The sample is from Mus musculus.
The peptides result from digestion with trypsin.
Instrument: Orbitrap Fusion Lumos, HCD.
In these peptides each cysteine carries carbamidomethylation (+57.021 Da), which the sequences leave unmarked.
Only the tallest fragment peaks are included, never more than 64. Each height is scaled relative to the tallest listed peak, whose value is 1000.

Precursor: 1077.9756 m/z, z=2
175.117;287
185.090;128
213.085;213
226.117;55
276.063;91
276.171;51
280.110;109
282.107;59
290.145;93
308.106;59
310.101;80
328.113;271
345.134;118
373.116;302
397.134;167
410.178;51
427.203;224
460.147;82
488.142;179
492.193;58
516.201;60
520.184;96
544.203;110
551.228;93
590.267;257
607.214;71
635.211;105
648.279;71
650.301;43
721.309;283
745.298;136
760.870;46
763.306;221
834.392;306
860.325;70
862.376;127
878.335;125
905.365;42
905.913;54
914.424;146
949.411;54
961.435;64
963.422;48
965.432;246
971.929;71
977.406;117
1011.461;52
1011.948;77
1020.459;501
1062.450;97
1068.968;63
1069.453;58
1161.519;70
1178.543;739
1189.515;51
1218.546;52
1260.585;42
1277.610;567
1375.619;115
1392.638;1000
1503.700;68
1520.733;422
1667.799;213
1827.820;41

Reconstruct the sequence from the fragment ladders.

The precursor has m/z 1077.9756 and charge 2+, which gives a neutral mass of 2153.937 Da.

y series | from C-terminus | start H2O + H+ (19.018):
y1 175.117: +156.099 = R
y2 290.145: +115.028 = D
y3 427.203: +137.058 = H
y4 590.267: +163.064 = Y
y5 721.309: +131.042 = M
y6 834.392: +113.083 = L/I
y7 965.432: +131.040 = M
y9 1178.543: +213.111 = maybe G + R, or N + V; order not shown
y10 1277.610: +99.067 = V
y11 1392.638: +115.028 = D
y12 1520.733: +128.095 = K
y13 1667.799: +147.066 = F
y14 1827.820: +160.021 = C(+57.02)
MH+ exceeds the last y ion by 327.12, corresponding to a gap, not read here

b ions: N-terminus first, starting mass one proton (1.007):
b2 213.085: +212.078 = maybe D + P; order not shown
b3 328.113: +115.028 = D
b4 488.142: +160.029 = C(+57.02)
b5 635.211: +147.069 = F
b6 763.306: +128.095 = K
b7 878.335: +115.029 = D
b8 977.406: +99.071 = V

Together the steps give [212.078]DCFKDV[213.111]MLMYHDR, with each open stretch written as its mass. I and L are not distinguished.

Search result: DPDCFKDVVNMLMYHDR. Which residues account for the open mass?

212.078 Da is DP, whose residues add up to 212.080.
213.111 Da is VN, whose residues add up to 213.111.
Peptide mass: 2153.933 Da (calculated).

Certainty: 0.99
Fragment ions: y1 at 175.117, a2 at 185.090, b2 at 213.085, internal DC at 276.063, internal FK at 276.171, internal CF-CO at 280.110, y2 at 290.145, internal CF at 308.106, b3-H2O at 310.101, b3 at 328.113, internal PDC at 373.116, y3-NH3 at 410.178, y3 at 427.203, a4 at 460.147, b4 at 488.142, internal PDCF at 520.184, internal DCFK at 551.228, y4 at 590.267, a5 at 607.214, b5 at 635.211, internal PDCFK at 648.279, y5 at 721.309, b6-H2O at 745.298, y12++ at 760.870, b6 at 763.306, y6 at 834.392, b7-H2O at 860.325, b7 at 878.335, y14-NH3++ at 905.913, y14++ at 914.424, a8 at 949.411, y15-NH3++ at 963.422, y7 at 965.432, y15++ at 971.929, b8 at 977.406, y16-H2O++ at 1011.461, y16-NH3++ at 1011.948, y16++ at 1020.459, y8-NH3 at 1062.450, p-H2O++ at 1068.968, p-NH3++ at 1069.453, y9-NH3 at 1161.519, y9 at 1178.543, y10-NH3 at 1260.585, y10 at 1277.610, y11-NH3 at 1375.619, y11 at 1392.638, y12-NH3 at 1503.700, y12 at 1520.733, y13 at 1667.799, y14 at 1827.820